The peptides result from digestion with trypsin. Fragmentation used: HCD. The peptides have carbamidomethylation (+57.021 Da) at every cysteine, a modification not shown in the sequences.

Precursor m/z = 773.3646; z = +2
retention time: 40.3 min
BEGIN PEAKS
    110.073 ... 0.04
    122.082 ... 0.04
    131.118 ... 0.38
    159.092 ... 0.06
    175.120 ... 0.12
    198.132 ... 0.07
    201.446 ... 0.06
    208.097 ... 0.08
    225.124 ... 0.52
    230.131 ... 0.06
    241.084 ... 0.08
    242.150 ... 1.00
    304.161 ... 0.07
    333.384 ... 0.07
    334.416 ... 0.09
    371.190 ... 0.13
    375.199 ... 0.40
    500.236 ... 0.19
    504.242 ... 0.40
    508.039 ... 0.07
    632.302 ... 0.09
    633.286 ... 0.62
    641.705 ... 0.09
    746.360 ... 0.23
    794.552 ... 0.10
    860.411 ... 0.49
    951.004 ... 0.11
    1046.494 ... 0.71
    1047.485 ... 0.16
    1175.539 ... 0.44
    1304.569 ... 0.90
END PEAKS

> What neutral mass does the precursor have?
1544.715 Da, found by subtracting 1.00728 from the m/z and multiplying the difference by 2.

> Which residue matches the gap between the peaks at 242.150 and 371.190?
The spacing of 129.040 matches glutamate (E), whose residue mass is 129.043.

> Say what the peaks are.
mz,ion
175.12,y1 +R
304.16,y2 +E
375.20,y3 +A
504.24,y4 +E
633.29,y5 +Q(deam)
746.36,y6 +L
860.41,y7 +N
1046.49,y8 +W
1175.54,y9 +E
1304.57,y10 +E
242.15,b2 +LQ
371.19,b3 +E
500.24,b4 +E
225.12,b2-17
159.09,imm(W)

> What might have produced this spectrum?
LQEEWNLQ(deam)EAER
P(correct): 99%